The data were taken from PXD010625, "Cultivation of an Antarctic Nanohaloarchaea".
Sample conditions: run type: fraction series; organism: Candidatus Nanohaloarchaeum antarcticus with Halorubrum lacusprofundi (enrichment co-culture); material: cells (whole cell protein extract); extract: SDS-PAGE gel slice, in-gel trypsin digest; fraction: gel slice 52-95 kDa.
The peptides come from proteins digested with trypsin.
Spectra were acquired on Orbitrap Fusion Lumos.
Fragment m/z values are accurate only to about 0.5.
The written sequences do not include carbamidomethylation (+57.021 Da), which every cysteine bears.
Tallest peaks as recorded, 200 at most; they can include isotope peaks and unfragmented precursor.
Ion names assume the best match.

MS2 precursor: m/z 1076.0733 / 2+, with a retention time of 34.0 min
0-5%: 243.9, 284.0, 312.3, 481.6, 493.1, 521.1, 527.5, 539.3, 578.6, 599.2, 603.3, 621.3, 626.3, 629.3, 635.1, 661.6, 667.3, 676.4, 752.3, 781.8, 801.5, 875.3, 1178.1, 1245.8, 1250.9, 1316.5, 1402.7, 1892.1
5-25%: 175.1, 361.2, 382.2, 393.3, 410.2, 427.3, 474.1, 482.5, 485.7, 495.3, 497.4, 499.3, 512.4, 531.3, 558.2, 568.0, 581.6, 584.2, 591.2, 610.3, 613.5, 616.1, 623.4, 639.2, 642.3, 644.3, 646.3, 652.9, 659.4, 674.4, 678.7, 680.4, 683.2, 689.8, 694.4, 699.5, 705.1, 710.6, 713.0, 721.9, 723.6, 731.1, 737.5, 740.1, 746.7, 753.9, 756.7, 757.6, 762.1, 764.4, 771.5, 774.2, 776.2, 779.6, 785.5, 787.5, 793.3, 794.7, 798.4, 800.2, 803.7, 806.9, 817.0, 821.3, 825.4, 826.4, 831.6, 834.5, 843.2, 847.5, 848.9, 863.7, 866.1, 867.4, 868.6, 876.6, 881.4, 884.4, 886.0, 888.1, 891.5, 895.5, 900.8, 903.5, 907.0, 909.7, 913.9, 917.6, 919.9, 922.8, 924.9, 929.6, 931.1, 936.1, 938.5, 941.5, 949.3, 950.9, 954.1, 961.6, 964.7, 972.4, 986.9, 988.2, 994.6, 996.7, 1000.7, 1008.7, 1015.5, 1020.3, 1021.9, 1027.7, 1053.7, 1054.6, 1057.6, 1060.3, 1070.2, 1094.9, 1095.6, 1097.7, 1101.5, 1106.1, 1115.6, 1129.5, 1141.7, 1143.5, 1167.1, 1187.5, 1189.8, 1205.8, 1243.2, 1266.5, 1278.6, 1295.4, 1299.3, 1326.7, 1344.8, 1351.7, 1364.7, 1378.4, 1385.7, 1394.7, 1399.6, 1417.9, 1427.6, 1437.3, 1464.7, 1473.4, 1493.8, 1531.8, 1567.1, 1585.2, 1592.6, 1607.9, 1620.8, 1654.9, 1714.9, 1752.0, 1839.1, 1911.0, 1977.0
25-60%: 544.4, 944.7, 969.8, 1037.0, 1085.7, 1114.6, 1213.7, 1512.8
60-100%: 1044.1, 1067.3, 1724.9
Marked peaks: y(1) 175.1, b(4)-NH3 410.2, b(4) 427.3, y(6) 544.4, b(6)-H2O 621.3, y(7) 659.4, b(8) 825.4, b(8) 13C 826.4, b(9) 938.5, y(10) 944.7, y(11) 1057.6, precursor-H2O^2 1067.3, y(12) 1114.6, y(12) 13C 1115.6, b(12)-H2O 1189.8, y(13) 1213.7, y(14) 1326.7, y(16) 1512.8, b(16) 1607.9, y(18) 1724.9, y(19) 1839.1, b(21) 1977.0
Suggested sequence: KLANPDGEIVGLGEVDAGALGR
Chance of being right: 99%
Also possible: nothing close
Mods: none
Elemental formula: C92H155N27O32
Error: -0.5 ppm
Stretches of unproven order: K1-A3, P5-D6, G7-E8, G13-V15, A17-G21